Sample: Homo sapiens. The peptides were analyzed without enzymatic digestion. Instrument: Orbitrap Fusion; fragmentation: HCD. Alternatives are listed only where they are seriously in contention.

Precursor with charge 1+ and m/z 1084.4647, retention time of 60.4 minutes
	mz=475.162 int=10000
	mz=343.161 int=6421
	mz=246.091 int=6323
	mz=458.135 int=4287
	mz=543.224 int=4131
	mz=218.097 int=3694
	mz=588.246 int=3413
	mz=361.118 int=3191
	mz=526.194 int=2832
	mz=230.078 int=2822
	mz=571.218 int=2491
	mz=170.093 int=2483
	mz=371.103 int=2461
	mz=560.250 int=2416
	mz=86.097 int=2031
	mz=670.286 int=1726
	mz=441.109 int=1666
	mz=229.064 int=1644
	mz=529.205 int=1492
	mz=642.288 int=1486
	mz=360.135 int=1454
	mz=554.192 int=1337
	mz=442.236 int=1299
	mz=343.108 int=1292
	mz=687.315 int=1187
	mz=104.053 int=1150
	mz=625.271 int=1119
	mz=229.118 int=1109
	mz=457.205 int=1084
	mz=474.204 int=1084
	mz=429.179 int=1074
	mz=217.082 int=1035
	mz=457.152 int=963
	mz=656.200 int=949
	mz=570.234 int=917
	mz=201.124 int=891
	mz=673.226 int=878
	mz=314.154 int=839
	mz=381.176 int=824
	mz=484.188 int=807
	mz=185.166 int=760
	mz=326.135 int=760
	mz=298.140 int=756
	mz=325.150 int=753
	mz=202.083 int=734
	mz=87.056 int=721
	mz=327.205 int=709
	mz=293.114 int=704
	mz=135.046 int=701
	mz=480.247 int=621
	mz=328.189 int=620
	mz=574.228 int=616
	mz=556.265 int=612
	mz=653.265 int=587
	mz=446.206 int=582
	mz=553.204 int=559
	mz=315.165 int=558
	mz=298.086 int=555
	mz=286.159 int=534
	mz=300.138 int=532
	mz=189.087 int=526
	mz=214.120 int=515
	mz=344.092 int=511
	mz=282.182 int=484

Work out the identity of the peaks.
  475.162 b4
  343.161 internal-NDL
  246.091 b2
  458.135 b4-NH3
  218.097 a2
  588.246 b5
  361.118 internal-MND
  571.218 b5-NH3
  560.250 a5
  86.097 immonium L/I
  670.286 b6-NH3
  360.135 b3
  687.315 b6
  104.053 immonium M
  474.204 internal-MNDL
  457.152 b4-H2O
  570.234 b5-H2O
  87.056 a1
  293.114 y2-H2O
  328.189 internal-DLV

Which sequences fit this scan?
{"NMNDLVSEY": "firm"}

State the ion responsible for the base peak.
m/z 475.162 is assigned as b4, that is, the first 4 residues (NMND), charge 1+.

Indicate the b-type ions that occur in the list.
b2, b3, b4, b5 and b6.

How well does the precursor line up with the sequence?
The deviation from the calculated m/z of 1084.4616 is +2.9 ppm.